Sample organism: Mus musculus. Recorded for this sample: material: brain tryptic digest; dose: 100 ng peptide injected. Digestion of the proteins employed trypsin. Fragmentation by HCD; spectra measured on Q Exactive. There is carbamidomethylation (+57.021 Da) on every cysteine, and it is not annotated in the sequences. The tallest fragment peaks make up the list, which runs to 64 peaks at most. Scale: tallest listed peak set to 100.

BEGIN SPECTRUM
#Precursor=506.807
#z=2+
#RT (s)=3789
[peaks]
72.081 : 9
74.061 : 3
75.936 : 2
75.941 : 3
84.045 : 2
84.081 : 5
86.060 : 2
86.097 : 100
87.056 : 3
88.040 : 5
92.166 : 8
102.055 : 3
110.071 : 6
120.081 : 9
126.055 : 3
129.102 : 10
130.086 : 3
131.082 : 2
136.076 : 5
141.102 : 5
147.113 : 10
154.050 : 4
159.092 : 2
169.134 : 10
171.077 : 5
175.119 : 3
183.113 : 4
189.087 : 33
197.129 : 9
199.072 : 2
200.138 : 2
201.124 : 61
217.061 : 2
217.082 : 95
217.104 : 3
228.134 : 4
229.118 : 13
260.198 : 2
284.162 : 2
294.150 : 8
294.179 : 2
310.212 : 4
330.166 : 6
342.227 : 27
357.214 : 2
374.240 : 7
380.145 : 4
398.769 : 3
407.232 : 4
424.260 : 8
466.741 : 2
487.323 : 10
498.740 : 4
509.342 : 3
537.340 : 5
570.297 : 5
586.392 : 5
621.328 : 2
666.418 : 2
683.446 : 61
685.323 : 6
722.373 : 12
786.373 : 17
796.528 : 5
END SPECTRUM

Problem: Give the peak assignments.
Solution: 72.081 = Imm-V, 84.045 = Imm-E-18, 84.081 = Imm-K-17, 86.097 = Imm-L/I, 87.056 = Imm-N, 102.055 = Imm-E, 129.102 = y1-18, 130.086 = y1-17, 147.113 = y1, 169.134 = int(PV-28), 189.087 = a2, 197.129 = int(PV), 199.072 = b2-18, 200.138 = int(IN-28), 217.082 = b2, 228.134 = int(IN), 260.198 = y2, 310.212 = int(IPV), 330.166 = b3, 342.227 = y6^2+, 357.214 = y3-17, 374.240 = y3, 398.769 = y7^2+, 487.323 = y4, 537.340 = int(PVINL), 586.392 = y5, 666.418 = y6-17, 683.446 = y6, 796.528 = y7

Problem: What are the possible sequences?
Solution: SEIPVINLK (confidence 0.99)

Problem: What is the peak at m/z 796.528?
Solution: The peak at m/z 796.528 comes from y7, that is, the last 7 residues (IPVINLK), charge 1+.

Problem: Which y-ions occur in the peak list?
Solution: y1, y2, y3, y4, y5, y6 and y7.

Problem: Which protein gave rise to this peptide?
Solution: Reticulon-3 (Rtn3, Q9ES97), residues 358 to 366.

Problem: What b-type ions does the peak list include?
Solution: b2 and b3.